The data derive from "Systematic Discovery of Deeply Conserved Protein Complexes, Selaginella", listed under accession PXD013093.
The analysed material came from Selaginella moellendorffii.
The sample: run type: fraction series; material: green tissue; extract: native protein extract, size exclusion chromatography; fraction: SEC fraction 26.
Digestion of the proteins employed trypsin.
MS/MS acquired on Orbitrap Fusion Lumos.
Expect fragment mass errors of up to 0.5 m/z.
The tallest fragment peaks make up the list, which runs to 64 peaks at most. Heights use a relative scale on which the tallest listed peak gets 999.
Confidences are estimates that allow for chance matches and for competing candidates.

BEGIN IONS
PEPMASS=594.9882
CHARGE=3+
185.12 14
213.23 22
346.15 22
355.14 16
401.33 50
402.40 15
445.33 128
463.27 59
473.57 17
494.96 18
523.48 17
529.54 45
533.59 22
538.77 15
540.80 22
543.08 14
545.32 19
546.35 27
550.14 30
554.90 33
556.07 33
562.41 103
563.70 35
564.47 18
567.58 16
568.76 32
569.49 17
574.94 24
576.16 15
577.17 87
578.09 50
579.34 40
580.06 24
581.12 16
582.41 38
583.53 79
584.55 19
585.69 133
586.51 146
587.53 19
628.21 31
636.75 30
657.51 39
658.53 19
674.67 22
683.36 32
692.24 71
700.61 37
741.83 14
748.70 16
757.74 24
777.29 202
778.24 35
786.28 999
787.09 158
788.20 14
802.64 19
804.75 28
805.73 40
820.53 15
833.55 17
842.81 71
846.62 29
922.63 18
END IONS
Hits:
#1 VLGNKPPVGTYQQPER (prob. 99%)
Modified residues: none; Error: +0.2 ppm; Explained intensity: 48%; Cleavages seen: 9 of 15; Protein match: Uncharacterized protein (SELMODRAFT_146851, D8RG20)
Peak labels: 786.28 y14^2, 777.29 y14-H2O^2, 562.41 y15^3, 842.81 y15^2, 401.33 y3, 529.54 y4, 805.73 b8, 657.51 y5, 700.61 y12^2, 636.75 y11^2, 757.74 y13^2, 213.23 b2, 658.53 y5 M+1, 402.40 y3 M+1